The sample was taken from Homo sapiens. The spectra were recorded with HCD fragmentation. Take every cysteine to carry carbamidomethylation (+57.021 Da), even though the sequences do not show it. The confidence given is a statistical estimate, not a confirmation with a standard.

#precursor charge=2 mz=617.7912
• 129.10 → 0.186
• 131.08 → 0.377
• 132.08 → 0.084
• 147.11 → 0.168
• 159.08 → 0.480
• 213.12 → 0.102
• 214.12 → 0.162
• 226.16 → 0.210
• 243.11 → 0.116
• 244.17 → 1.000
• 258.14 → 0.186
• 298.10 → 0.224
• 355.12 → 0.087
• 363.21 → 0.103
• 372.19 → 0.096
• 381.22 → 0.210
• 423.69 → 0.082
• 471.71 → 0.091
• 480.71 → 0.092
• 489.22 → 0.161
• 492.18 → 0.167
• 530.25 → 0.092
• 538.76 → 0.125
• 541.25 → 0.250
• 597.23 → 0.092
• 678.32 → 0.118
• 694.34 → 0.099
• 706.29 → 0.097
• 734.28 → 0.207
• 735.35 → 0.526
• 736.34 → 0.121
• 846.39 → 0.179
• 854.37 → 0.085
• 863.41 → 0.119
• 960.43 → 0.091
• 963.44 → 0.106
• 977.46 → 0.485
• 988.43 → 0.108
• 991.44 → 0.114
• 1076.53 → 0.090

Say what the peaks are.
mz,ion
147.11,y1
244.17,y2
381.22,y3
541.25,y4
678.32,y5
489.22,y8^2
538.76,y9^2
159.08,b2
258.14,b3
372.19,b4
129.10,y1-H2O
226.16,y2-H2O
363.21,y3-H2O
480.71,y8-NH3^2
530.25,y9-NH3^2
131.08,a2
214.12,internal VN
243.11,internal NQ
298.10,internal HC
355.12,internal GHC
492.18,internal GHCH

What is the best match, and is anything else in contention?
  SAVNQGHCHPK (confidence 99%)

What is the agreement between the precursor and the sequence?
Against the calculated m/z of 617.7909, the error is +0.5 ppm.

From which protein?
Ornithine aminotransferase, mitochondrial (OAT, P04181), residues 86 to 96.